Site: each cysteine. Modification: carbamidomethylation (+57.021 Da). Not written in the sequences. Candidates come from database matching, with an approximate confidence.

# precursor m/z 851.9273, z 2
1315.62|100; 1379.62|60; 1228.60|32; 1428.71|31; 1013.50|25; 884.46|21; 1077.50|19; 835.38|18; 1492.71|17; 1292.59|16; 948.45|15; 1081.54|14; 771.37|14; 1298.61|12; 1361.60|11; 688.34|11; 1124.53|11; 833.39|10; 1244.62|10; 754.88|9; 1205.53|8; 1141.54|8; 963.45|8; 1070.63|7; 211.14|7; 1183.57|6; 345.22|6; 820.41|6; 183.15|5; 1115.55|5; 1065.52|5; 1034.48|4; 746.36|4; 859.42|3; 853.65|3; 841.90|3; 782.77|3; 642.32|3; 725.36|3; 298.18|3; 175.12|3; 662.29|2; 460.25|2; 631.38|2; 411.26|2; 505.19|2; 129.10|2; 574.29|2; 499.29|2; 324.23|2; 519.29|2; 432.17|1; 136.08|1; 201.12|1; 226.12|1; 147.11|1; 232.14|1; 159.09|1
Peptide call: LPISSQELM[Oxidation]NNDLGR, probability 99%
Modifications: oxidation on M9 | Molecular formula: C70H119N21O26S | Theoretical neutral mass: 1701.8356 Da | Matched intensity: 70% | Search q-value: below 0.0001 | From protein: Putative IWS1 transcription factor (BN1205_068470, A0A125YLX8) | Location: 315-329 | Species: Toxoplasma gondii | Stretches of unproven order: L1-P2, S5-Q6
Fragment annotation: [(175.12, "y1"), (232.14, "y2"), (345.22, "y3"), (460.25, "y4"), (574.29, "y5"), (688.34, "y6"), (835.38, "y7"), (948.45, "y8"), (1077.50, "y9"), (1292.59, "y11"), (1379.62, "y12"), (1492.71, "y13"), (211.14, "b2"), (324.23, "b3"), (411.26, "b4"), (771.37, "y7-CH4SO"), (884.46, "y8-CH4SO"), (1013.50, "y9-CH4SO"), (1228.60, "y11-CH4SO"), (1315.62, "y12-CH4SO"), (1428.71, "y13-CH4SO"), (183.15, "a2"), (298.18, "int PIS"), (432.17, "int SSQE")]

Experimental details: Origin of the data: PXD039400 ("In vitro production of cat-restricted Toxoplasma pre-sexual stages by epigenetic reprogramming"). The study covers Homo sapiens and Toxoplasma gondii RH. Conditions of this sample: strain: RH AP2XII-1 mAID / AP2XI-2 mAID; material: infected human foreskin fibroblast cells; genotype: AP2XII-1 and AP2XI-2 conditional double knockdown (auxin-inducible degron); treatment: indole-3-acetic acid (AP2 depletion); time: 48 h; medium: DMEM with 10% fetal bovine serum. The sample was digested using trypsin. Instrument = Q Exactive HF.